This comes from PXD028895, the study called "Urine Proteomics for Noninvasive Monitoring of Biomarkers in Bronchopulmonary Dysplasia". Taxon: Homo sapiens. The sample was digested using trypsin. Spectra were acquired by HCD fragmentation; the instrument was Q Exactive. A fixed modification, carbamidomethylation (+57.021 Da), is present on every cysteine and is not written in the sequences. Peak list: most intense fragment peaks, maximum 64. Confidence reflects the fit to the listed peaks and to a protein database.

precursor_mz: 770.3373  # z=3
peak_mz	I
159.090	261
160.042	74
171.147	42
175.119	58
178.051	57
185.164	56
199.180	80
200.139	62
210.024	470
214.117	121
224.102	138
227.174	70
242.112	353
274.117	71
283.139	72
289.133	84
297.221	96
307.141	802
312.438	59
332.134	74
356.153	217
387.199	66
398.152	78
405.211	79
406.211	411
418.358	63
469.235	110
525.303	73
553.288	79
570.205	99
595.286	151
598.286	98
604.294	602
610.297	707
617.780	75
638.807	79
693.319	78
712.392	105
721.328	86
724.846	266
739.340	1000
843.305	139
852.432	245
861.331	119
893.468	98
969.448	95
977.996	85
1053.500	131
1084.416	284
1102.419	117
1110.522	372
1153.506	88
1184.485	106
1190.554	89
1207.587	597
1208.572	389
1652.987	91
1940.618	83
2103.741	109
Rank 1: WSEGPCGSPGSPGSNIEGFVCK - 0.99
Modifications: only the fixed ones
Elemental formula: C98H145N27O34S2
Calculated monoisotopic mass: 2307.9889 Da
Precursor mass error: +0.5 ppm
Matched intensity: 70%
Backbone bonds with an ion: 11 of 21
Species: Homo sapiens
Precursor neutral mass: 2307.990 Da
Order not fixed by the main ion series: W1-S2, E3-S8, P9-S11, S14-N15, C21-K22
Assigned peaks: {"739.340": "y6", "307.141": "y2", "610.297": "y5", "604.294": "y11++", "1207.587": "y11", "406.211": "y3", "1110.522": "y10", "242.112": "GSP internal", "1084.416": "b11-H2O", "724.846": "y14++", "159.090": "imm(W)", "852.432": "y7", "356.153": "PGSN internal", "595.286": "y11-H2O++", "843.305": "b8-H2O", "224.102": "GSP-H2O internal", "1053.500": "y9", "861.331": "b8", "1102.419": "b11", "469.235": "PGSNI internal", "598.286": "PGSNIE internal", "1190.554": "y11-NH3", "721.328": "y6-H2O", "289.133": "y2-H2O", "553.288": "y4", "638.807": "y12-H2O++", "274.117": "b2"}